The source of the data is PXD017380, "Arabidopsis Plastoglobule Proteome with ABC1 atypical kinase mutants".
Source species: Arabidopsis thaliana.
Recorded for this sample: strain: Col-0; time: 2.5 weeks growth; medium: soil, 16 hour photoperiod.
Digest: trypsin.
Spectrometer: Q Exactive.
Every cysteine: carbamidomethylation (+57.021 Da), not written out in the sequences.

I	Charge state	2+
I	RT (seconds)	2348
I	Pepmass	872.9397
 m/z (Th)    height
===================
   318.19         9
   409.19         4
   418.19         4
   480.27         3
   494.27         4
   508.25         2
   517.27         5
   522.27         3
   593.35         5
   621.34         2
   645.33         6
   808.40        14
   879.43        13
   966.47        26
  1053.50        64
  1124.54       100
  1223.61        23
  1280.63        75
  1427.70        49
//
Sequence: GFIFGVASSAYQVEGGR
Match probability: 99%
Theoretical neutral mass: 1743.8580 Da | Share of listed intensity explained: 95% | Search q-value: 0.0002 | Protein match: Myrosinase 1 (TGG1, P37702) | Protein positions: 46-62 | Organism: Arabidopsis thaliana | Residues whose order the peaks leave open: G1-I3, V13-R17
Assignments: [(318.19, "b3"), (517.27, "y5"), (522.27, "b5"), (621.34, "b6"), (645.33, "y6"), (808.40, "y7"), (879.43, "y8"), (966.47, "y9"), (1053.50, "y10"), (1124.54, "y11"), (1223.61, "y12"), (1280.63, "y13"), (1427.70, "y14")]